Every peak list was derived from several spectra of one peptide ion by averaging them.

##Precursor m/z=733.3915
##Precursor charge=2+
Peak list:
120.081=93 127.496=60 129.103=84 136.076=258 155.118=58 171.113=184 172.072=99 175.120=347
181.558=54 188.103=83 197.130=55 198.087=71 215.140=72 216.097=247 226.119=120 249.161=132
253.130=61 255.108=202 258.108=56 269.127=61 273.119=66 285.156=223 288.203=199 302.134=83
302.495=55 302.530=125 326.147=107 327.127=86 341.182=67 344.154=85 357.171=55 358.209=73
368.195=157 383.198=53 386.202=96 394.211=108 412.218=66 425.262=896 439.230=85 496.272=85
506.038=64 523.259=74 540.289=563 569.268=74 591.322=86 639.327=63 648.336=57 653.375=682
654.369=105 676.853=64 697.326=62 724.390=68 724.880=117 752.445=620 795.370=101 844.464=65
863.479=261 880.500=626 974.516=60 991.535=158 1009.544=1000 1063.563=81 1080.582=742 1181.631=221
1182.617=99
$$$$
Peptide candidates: {"LGNTAEQVIDHLR": 0.99}
Chemical formula: C62H104N20O21
Bonds covered: 12 of 12
Protein: Universal stress protein E (uspE, P0AAC0)
Location: 281-293
Species: Escherichia coli
Stretches of unproven order: none
Explained peaks:
mz,ion
171.113,b2
172.072,int GN
175.120,y1
188.103,int NT-CO
198.087,int NT-H2O
216.097,int NT
255.108,int GNT-H2O
258.108,int EQ
273.119,int GNT
285.156,b3
288.203,y2
302.134,int TAE
344.154,int GNTA
358.209,a4
368.195,b4-H2O
386.202,b4
425.262,y3
439.230,b5-H2O
496.272,y8-H2O²⁺
523.259,y4-NH3
540.289,y4
591.322,y10²⁺
648.336,y11²⁺
653.375,y5
654.369,y5 13C
676.853,y12²⁺
724.390,parent-H2O²⁺
724.880,parent-NH3²⁺
752.445,y6
863.479,y7-NH3
880.500,y7
991.535,y8-H2O
1009.544,y8
1063.563,y9-NH3
1080.582,y9
1181.631,y10
1182.617,y10 13C

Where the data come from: Organism of origin: Escherichia coli. Method used for fragmentation: HCD.